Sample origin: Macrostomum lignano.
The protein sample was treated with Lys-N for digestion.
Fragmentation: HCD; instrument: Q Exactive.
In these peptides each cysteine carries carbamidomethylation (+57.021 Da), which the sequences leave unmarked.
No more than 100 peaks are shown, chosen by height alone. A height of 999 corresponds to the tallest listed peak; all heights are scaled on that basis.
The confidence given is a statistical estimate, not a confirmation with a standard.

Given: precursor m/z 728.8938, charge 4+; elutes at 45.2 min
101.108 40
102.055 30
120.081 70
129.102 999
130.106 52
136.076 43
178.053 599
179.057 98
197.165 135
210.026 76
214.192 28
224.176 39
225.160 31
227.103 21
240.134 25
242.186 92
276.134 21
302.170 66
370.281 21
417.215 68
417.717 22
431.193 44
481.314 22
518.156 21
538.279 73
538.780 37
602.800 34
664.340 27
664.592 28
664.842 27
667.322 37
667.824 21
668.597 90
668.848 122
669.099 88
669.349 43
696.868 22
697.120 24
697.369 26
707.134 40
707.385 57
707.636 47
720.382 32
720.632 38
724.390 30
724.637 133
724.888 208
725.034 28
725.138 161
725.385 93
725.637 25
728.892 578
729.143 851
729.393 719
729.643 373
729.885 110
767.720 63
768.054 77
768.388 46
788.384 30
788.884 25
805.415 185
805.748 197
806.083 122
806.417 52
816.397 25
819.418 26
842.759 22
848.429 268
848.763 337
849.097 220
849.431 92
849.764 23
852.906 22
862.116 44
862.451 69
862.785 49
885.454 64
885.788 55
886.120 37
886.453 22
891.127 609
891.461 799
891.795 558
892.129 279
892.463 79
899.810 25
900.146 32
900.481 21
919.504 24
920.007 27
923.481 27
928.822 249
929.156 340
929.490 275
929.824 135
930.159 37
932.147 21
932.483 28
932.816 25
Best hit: KIKELQARIQELEEELETERQGRS (99%)
PTMs: none; Formula: C122H210N38O44; Theoretical neutral mass: 2911.5363 Da; Intensity explained: 74%; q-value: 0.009
Assignments: 302.170 [y5++], 417.215 [y7++], 538.279 [y9++], 602.800 [y10++], 667.322 [y11++], 788.384 [y13++], 852.906 [y14++], 725.034 [y18+++], 767.720 [y19+++], 805.415 [y20+++], 848.429 [y21+++], 891.127 [y22+++], 668.597 [y22++++], 928.822 [y23+++], 696.868 [y23++++], 242.186 [b2+], 370.281 [b3+], 919.504 [b15++], 816.397 [y7-NH3+], 224.176 [b2-H2O+], 225.160 [b2-NH3+], 481.314 [b4-H2O+], 101.108 [a1+], 214.192 [a2+], 724.390 [p-H2O++++], 724.637 [p-NH3++++], 728.892 [p++++], 102.055 [E immonium], 417.717 [y7++ iso1], 538.780 [y9++ iso1], 667.824 [y11++ iso1], 668.848 [y22++++ iso1], 669.099 [y22++++ iso2], 669.349 [y22++++ iso3], 697.120 [y23++++ iso1], 697.369 [y23++++ iso2], 724.888 [p-NH3++++ iso1], 725.138 [p-NH3++++ iso2], 725.385 [p-NH3++++ iso3], 729.143 [p++++ iso1], 729.393 [p++++ iso2], 729.643 [p++++ iso3], 768.054 [y19+++ iso1], 768.388 [y19+++ iso2], 788.884 [y13++ iso1], 805.748 [y20+++ iso1], 806.083 [y20+++ iso2], 806.417 [y20+++ iso3], 848.763 [y21+++ iso1], 849.097 [y21+++ iso2], 849.431 [y21+++ iso3], 891.461 [y22+++ iso1], 891.795 [y22+++ iso2], 892.129 [y22+++ iso3], 920.007 [b15++ iso1], 929.156 [y23+++ iso1], 929.490 [y23+++ iso2], 929.824 [y23+++ iso3]